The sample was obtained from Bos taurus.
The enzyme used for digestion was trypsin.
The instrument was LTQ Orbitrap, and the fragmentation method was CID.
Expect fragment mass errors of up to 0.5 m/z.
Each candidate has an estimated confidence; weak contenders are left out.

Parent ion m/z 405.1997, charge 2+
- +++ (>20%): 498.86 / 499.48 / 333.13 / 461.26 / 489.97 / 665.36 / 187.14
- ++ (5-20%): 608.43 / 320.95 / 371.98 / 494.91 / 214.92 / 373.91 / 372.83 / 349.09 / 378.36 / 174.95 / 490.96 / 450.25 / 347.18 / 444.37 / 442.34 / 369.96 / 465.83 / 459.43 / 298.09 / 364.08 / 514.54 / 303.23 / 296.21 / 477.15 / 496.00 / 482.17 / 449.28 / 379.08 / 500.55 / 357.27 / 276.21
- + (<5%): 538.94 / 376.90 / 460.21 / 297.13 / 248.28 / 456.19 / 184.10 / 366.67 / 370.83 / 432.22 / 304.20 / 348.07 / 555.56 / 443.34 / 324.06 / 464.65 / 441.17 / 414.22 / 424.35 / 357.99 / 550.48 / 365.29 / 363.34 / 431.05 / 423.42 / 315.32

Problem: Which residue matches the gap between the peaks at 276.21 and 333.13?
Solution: The interval measures 56.92 and matches glycine (G), residue mass 57.02.

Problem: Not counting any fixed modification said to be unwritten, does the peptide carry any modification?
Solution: No modifications to list.

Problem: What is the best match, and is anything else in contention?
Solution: GSGFQGTR
Confidence: 99%
Runners-up: n/a

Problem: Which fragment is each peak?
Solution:
* 276.21 = y2
* 333.13 = y3
* 461.26 = y4
* 608.43 = y5
* 665.36 = y6
* 349.09 = b4
* 477.15 = b5
* 184.10 = b3-H2O

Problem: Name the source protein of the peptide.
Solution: A-type potassium channel modulatory protein DPP6 (DPP6, P42659), residues 662 to 669.